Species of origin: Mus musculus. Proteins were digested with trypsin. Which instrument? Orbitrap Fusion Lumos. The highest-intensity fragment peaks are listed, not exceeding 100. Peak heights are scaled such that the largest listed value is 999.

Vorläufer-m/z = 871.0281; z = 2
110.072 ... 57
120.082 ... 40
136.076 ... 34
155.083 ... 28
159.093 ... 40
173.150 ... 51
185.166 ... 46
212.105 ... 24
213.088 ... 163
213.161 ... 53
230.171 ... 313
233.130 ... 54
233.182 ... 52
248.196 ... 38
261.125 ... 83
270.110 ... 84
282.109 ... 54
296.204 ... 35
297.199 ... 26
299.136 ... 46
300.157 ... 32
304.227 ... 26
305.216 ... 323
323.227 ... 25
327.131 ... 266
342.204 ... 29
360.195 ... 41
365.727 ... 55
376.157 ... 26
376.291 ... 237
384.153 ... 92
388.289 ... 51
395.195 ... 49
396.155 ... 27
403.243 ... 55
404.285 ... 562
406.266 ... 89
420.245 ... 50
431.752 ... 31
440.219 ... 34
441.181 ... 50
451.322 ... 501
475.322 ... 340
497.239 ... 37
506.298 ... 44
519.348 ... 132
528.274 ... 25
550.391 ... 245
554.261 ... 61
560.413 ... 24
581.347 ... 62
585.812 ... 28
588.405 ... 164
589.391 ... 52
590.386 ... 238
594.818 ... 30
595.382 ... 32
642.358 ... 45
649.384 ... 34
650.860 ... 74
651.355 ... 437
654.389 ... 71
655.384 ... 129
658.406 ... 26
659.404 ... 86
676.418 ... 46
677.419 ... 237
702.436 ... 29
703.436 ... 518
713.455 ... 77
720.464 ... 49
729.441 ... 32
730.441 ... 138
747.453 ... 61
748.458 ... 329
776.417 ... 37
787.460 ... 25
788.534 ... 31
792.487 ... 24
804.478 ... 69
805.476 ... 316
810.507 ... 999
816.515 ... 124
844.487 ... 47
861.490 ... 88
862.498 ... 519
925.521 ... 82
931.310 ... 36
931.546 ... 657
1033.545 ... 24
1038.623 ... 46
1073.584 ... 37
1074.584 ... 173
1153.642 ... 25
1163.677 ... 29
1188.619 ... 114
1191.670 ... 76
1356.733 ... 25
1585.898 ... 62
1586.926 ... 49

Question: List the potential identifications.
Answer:
1. (+304.21)-VALDLDPYVK(+304.21) (0.99)

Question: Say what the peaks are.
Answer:
mz,ion
451.32,y1
550.39,y2
713.46,y3
810.51,y4
1038.62,y6
1153.64,y7
404.29,b1
475.32,b2
588.41,b3
703.44,b4
816.52,b5
931.55,b6
1191.67,b8
376.29,a1
560.41,a3
213.09,internal-DP
233.13,internal-PY-28
261.13,internal-PY
300.16,internal-ALD
342.20,internal-LDL
360.20,internal-PYV
136.08,imm. Y
305.22,tag ion

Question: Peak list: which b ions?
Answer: b1, b2, b3, b4, b5, b6 and b8.

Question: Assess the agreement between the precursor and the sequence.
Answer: Calculated m/z: 871.0232; error: +5.6 ppm.

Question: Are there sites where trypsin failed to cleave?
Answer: No.